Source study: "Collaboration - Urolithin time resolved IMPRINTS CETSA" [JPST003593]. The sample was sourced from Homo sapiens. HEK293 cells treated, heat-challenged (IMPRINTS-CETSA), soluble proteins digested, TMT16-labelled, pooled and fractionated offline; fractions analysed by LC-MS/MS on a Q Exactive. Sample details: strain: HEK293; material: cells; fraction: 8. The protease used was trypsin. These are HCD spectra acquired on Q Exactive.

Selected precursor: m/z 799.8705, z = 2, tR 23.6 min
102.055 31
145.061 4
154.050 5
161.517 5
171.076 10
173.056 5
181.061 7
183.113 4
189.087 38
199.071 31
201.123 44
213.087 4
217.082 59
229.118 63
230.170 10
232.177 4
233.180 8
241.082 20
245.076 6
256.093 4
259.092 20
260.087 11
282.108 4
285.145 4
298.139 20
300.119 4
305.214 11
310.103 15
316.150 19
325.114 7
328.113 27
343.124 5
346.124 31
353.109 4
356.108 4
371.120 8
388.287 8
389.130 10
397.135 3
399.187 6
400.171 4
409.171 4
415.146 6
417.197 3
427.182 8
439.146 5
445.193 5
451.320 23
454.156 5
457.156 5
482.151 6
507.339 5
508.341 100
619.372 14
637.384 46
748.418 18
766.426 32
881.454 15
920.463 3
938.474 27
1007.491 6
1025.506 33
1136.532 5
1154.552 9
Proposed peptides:
* VESEESGDEEGK[+304.2071], 99%
Error: -1.0 ppm
Share of listed intensity explained: 82%
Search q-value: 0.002
Precursor neutral mass: 1597.726 Da
Order not shown by the fragments: V1-E2
Matched peaks: imm. E 102.055 | int(SG) 145.061 | int(GD) 173.056 | int(ES-CO) 189.087 | int(ES-H2O) 199.071 | a2 201.123 | int(ES) 217.082 | b2 229.118 | int(EE-H2O) 241.082 | int(DE) 245.076 | int(EE) 259.092 | int(SGD) 260.087 | b3-H2O 298.139 | intact tag 305.214 | b3 316.150 | int(ESE-H2O) 328.113 | int(ESE) 346.124 | int(ESGD) 389.130 | a4 417.197 | b4-H2O 427.182 | b4 445.193 | y1 451.320 | y2 508.341 | y3-H2O 619.372 | y3 637.384 | y4-H2O 748.418 | y4 766.426 | y5 881.454 | y6-H2O 920.463 | y6 938.474 | y7-H2O 1007.491 | y7 1025.506 | y8-H2O 1136.532 | y8 1154.552